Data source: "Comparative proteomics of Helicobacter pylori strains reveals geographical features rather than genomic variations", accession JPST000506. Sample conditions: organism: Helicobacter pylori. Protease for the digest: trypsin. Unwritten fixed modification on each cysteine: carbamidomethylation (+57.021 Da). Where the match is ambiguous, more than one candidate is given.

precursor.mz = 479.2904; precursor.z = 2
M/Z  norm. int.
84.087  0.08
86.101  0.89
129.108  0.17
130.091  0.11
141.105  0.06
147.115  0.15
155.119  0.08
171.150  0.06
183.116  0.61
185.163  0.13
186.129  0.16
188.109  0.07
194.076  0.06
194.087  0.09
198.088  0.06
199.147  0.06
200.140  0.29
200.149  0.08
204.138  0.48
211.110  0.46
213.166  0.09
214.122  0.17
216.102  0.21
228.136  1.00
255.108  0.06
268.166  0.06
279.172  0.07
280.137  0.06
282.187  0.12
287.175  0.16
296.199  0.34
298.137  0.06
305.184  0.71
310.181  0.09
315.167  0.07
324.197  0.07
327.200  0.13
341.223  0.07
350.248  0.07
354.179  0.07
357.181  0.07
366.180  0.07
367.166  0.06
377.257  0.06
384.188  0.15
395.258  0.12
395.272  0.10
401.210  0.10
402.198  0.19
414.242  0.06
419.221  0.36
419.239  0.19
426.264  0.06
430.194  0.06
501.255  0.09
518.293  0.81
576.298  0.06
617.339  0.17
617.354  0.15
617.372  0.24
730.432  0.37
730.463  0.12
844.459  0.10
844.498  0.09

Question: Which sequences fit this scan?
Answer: LNLVVNTGK
Estimated confidence: 99%

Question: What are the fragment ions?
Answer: 147.12: y1, 204.14: y2, 305.18: y3, 419.22: y4, 518.29: y5, 617.35: y6, 730.43: y7, 844.50: y8, 228.14: b2, 341.22: b3, 287.18: y3-H2O, 401.21: y4-H2O, 402.20: y4-NH3, 414.24: y8-NH3^2, 211.11: b2-NH3, 324.20: b3-NH3, 200.14: a2, 171.15: internal VV-CO, 198.09: internal NT-H2O, 199.15: internal VV, 214.12: internal VN, 216.10: internal NT, 315.17: internal VNT